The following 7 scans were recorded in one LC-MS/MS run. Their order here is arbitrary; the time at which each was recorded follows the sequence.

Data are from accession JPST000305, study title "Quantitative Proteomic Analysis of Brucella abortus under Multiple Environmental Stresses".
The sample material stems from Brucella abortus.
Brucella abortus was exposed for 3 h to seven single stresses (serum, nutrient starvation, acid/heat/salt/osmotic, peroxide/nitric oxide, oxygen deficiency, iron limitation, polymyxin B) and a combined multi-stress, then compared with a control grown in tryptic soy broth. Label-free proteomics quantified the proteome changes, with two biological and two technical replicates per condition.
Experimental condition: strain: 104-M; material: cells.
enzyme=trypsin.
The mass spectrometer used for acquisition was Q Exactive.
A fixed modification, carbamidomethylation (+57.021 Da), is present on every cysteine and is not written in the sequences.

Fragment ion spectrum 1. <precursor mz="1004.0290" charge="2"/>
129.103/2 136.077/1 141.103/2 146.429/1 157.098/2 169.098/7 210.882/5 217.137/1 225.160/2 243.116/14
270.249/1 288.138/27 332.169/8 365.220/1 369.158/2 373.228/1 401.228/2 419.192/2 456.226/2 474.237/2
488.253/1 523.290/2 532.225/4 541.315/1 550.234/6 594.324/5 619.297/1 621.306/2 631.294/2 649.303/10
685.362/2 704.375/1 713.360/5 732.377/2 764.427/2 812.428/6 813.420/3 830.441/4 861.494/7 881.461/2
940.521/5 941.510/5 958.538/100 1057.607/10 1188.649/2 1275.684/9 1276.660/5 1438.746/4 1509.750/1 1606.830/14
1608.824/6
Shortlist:
#1 GVMLPAYSMVPPGIANYVK (very high)
Interpreted peaks:
129.103/2 [a2+] 136.077/1 [Imm-Y] 141.103/2 [int(PA-CO)] 146.429/1 [none] 157.098/2 [b2+] 169.098/7 [int(PA)] 210.882/5 [none] 217.137/1 [none] 225.160/2 [none] 243.116/14 [none]
270.249/1 [none] 288.138/27 [b3+] 332.169/8 [none] 365.220/1 [int(PPGI)] 369.158/2 [none] 373.228/1 [a4+] 401.228/2 [b4+] 419.192/2 [int(PAYS)] 456.226/2 [none] 474.237/2 [none]
488.253/1 [none] 523.290/2 [y4+] 532.225/4 [none] 541.315/1 [none] 550.234/6 [int(PAYSM)] 594.324/5 [y5+] 619.297/1 [none] 621.306/2 [none] 631.294/2 [none] 649.303/10 [int(PAYSMV)]
685.362/2 [none] 704.375/1 [none] 713.360/5 [none] 732.377/2 [b7+] 764.427/2 [y7+] 812.428/6 [none] 813.420/3 [none] 830.441/4 [none] 861.494/7 [y8+] 881.461/2 [none]
940.521/5 [none] 941.510/5 [y9-NH3+] 958.538/100 [y9+] 1057.607/10 [y10+] 1188.649/2 [y11+] 1275.684/9 [y12+] 1276.660/5 [none] 1438.746/4 [y13+] 1509.750/1 [none] 1606.830/14 [y15+]
1608.824/6 [none]
Recorded at 72.9 min

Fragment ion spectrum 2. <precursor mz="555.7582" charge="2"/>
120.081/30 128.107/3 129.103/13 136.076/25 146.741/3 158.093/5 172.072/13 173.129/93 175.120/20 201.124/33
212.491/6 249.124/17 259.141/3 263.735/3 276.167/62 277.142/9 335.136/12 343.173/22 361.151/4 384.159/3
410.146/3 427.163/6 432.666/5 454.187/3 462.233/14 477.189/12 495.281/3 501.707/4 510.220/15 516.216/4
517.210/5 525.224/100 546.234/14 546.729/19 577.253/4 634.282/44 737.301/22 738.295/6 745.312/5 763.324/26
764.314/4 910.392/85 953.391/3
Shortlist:
#1 TVFEGDADTR (very high)
Interpreted peaks:
120.081/30 [Imm-F] 128.107/3 [none] 129.103/13 [none] 136.076/25 [none] 146.741/3 [none] 158.093/5 [y1-NH3+] 172.072/13 [none] 173.129/93 [a2+] 175.120/20 [y1+] 201.124/33 [b2+]
212.491/6 [none] 249.124/17 [none] 259.141/3 [y2-NH3+] 263.735/3 [none] 276.167/62 [y2+] 277.142/9 [none] 335.136/12 [none] 343.173/22 [none] 361.151/4 [none] 384.159/3 [none]
410.146/3 [none] 427.163/6 [none] 432.666/5 [none] 454.187/3 [none] 462.233/14 [y4+] 477.189/12 [none] 495.281/3 [none] 501.707/4 [none] 510.220/15 [none] 516.216/4 [none]
517.210/5 [none] 525.224/100 [none] 546.234/14 [none] 546.729/19 [none] 577.253/4 [none] 634.282/44 [y6+] 737.301/22 [none] 738.295/6 [none] 745.312/5 [y7-H2O+] 763.324/26 [y7+]
764.314/4 [none] 910.392/85 [y8+] 953.391/3 [none]
Recorded at 25.4 min

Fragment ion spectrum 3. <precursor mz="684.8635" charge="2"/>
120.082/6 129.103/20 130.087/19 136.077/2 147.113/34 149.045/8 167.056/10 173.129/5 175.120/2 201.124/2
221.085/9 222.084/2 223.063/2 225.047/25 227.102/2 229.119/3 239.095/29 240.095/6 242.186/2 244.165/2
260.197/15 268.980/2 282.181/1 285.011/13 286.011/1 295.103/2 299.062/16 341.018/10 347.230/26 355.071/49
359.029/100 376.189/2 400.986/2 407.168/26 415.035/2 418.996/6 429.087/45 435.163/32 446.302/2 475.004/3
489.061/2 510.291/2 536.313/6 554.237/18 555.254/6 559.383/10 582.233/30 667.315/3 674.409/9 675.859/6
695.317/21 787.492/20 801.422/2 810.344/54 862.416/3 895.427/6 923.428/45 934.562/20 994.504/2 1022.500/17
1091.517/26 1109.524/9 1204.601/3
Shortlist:
#1 (pyro)-QADHFIDLVSLK (very high)
Interpreted peaks:
120.082/6 [Imm-F] 129.103/20 [y1-H2O+] 130.087/19 [y1-NH3+] 136.077/2 [none] 147.113/34 [y1+] 149.045/8 [none] 167.056/10 [none] 173.129/5 [int(SL-CO)] 175.120/2 [none] 201.124/2 [int(SL)]
221.085/9 [none] 222.084/2 [none] 223.063/2 [none] 225.047/25 [none] 227.102/2 [none] 229.119/3 [int(ID)] 239.095/29 [none] 240.095/6 [none] 242.186/2 [y2-H2O+] 244.165/2 [none]
260.197/15 [y2+] 268.980/2 [none] 282.181/1 [none] 285.011/13 [none] 286.011/1 [none] 295.103/2 [none] 299.062/16 [none] 341.018/10 [none] 347.230/26 [y3+] 355.071/49 [none]
359.029/100 [none] 376.189/2 [int(FID)] 400.986/2 [none] 407.168/26 [a4+] 415.035/2 [none] 418.996/6 [none] 429.087/45 [none] 435.163/32 [b4+] 446.302/2 [y4+] 475.004/3 [none]
489.061/2 [none] 510.291/2 [none] 536.313/6 [y9++] 554.237/18 [a5+] 555.254/6 [none] 559.383/10 [y5+] 582.233/30 [b5+] 667.315/3 [none] 674.409/9 [y6+] 675.859/6 [precursor-H2O++]
695.317/21 [b6+] 787.492/20 [y7+] 801.422/2 [none] 810.344/54 [b7+] 862.416/3 [none] 895.427/6 [a8+] 923.428/45 [b8+] 934.562/20 [y8+] 994.504/2 [a9+] 1022.500/17 [b9+]
1091.517/26 [b10-H2O+] 1109.524/9 [b10+] 1204.601/3 [b11-H2O+]
Recorded at 67.5 min

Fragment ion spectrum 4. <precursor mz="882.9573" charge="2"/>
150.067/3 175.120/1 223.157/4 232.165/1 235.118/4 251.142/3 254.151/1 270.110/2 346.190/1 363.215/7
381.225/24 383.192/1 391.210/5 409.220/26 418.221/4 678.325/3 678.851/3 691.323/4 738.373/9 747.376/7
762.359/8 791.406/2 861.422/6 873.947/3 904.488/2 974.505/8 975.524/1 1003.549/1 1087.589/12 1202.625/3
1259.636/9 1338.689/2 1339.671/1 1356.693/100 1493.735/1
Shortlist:
#1 GTLHPGDILVAGSEWGR (very high)
Interpreted peaks:
150.067/3 [none] 175.120/1 [y1+] 223.157/4 [none] 232.165/1 [none] 235.118/4 [int(HP)] 251.142/3 [none] 254.151/1 [b3-H2O+] 270.110/2 [int(PGD)] 346.190/1 [none] 363.215/7 [none]
381.225/24 [a4+] 383.192/1 [int(PGDI)] 391.210/5 [b4-H2O+] 409.220/26 [b4+] 418.221/4 [y3+] 678.325/3 [b7+] 678.851/3 [y13++] 691.323/4 [y6+] 738.373/9 [y14-H2O++] 747.376/7 [y14++]
762.359/8 [y7+] 791.406/2 [b8+] 861.422/6 [y8+] 873.947/3 [precursor-H2O++] 904.488/2 [b9+] 974.505/8 [y9+] 975.524/1 [none] 1003.549/1 [b10+] 1087.589/12 [y10+] 1202.625/3 [y11+]
1259.636/9 [y12+] 1338.689/2 [y13-H2O+] 1339.671/1 [y13-NH3+] 1356.693/100 [y13+] 1493.735/1 [y14+]
Recorded at 56.8 min

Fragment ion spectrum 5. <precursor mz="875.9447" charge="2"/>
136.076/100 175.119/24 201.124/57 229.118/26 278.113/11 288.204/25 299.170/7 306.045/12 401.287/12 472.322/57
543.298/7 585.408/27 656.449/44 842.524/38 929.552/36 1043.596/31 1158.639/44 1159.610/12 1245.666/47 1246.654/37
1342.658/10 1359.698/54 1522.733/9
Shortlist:
#1 DLYNSDNSWAIAILR (very high)
Interpreted peaks:
136.076/100 [Imm-Y] 175.119/24 [y1+] 201.124/57 [a2+] 229.118/26 [b2+] 278.113/11 [int(YN)] 288.204/25 [y2+] 299.170/7 [none] 306.045/12 [none] 401.287/12 [y3+] 472.322/57 [y4+]
543.298/7 [none] 585.408/27 [y5+] 656.449/44 [y6+] 842.524/38 [y7+] 929.552/36 [y8+] 1043.596/31 [y9+] 1158.639/44 [y10+] 1159.610/12 [none] 1245.666/47 [y11+] 1246.654/37 [none]
1342.658/10 [y12-NH3+] 1359.698/54 [y12+] 1522.733/9 [none]
Recorded at 73.1 min

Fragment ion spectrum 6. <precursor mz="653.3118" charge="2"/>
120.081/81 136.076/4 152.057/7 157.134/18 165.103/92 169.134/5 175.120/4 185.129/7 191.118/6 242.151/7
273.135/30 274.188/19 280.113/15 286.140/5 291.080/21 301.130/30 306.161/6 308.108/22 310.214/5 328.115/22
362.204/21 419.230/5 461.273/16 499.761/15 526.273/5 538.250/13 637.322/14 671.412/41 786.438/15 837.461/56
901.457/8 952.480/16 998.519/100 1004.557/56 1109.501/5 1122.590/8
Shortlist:
#1 FCPDDPIVSAGK (very high)
Interpreted peaks:
120.081/81 [Imm-F] 136.076/4 [none] 152.057/7 [none] 157.134/18 [none] 165.103/92 [none] 169.134/5 [none] 175.120/4 [none] 185.129/7 [none] 191.118/6 [none] 242.151/7 [none]
273.135/30 [none] 274.188/19 [none] 280.113/15 [a2+] 286.140/5 [none] 291.080/21 [none] 301.130/30 [none] 306.161/6 [none] 308.108/22 [b2+] 310.214/5 [int(PIV)] 328.115/22 [int(PDD)]
362.204/21 [y4+] 419.230/5 [none] 461.273/16 [y5+] 499.761/15 [y10++] 526.273/5 [none] 538.250/13 [int(PDDPI)] 637.322/14 [int(PDDPIV)] 671.412/41 [y7+] 786.438/15 [y8+] 837.461/56 [none]
901.457/8 [y9+] 952.480/16 [none] 998.519/100 [y10+] 1004.557/56 [none] 1109.501/5 [none] 1122.590/8 [none]
Probable second peptide in the scan: AIGLDPTLHDVR/2 at m/z 653.86, with y1+ (175.120) | b2+ (185.129) | b3+ (242.151) | y2+ (274.188) | y4+ (526.273) | y7+ (837.461) | y10+ (1122.590)
Recorded at 42.5 min

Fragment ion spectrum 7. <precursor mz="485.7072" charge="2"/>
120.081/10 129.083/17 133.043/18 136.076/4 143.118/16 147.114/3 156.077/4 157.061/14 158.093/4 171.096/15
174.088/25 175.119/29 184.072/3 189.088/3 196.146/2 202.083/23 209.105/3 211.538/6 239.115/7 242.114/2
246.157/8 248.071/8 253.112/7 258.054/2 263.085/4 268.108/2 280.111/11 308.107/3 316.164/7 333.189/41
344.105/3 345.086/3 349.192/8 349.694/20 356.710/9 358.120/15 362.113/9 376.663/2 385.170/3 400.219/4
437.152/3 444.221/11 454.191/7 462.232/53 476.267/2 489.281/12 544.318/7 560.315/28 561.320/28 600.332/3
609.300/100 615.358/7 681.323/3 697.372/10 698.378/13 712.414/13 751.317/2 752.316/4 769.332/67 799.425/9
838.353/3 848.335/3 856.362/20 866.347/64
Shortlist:
#1 NSCFESAR (very high)
Interpreted peaks:
120.081/10 [Imm-F] 129.083/17 [none] 133.043/18 [Imm-C(cam)] 136.076/4 [none] 143.118/16 [none] 147.114/3 [none] 156.077/4 [none] 157.061/14 [none] 158.093/4 [y1-NH3+] 171.096/15 [none]
174.088/25 [a2+] 175.119/29 [y1+] 184.072/3 [b2-H2O+] 189.088/3 [none] 196.146/2 [none] 202.083/23 [b2+] 209.105/3 [none] 211.538/6 [none] 239.115/7 [none] 242.114/2 [none]
246.157/8 [y2+] 248.071/8 [int(SC)] 253.112/7 [none] 258.054/2 [none] 263.085/4 [none] 268.108/2 [none] 280.111/11 [int(CF-CO)] 308.107/3 [int(CF)] 316.164/7 [y3-NH3+] 333.189/41 [y3+]
344.105/3 [b3-H2O+] 345.086/3 [b3-NH3+] 349.192/8 [none] 349.694/20 [none] 356.710/9 [none] 358.120/15 [none] 362.113/9 [b3+] 376.663/2 [none] 385.170/3 [y6++] 400.219/4 [none]
437.152/3 [int(CFE)] 444.221/11 [y4-H2O+] 454.191/7 [none] 462.232/53 [y4+] 476.267/2 [none] 489.281/12 [none] 544.318/7 [none] 560.315/28 [none] 561.320/28 [none] 600.332/3 [none]
609.300/100 [y5+] 615.358/7 [none] 681.323/3 [none] 697.372/10 [none] 698.378/13 [none] 712.414/13 [none] 751.317/2 [y6-H2O+] 752.316/4 [none] 769.332/67 [y6+] 799.425/9 [none]
838.353/3 [y7-H2O+] 848.335/3 [none] 856.362/20 [y7+] 866.347/64 [none]
Recorded at 17.6 min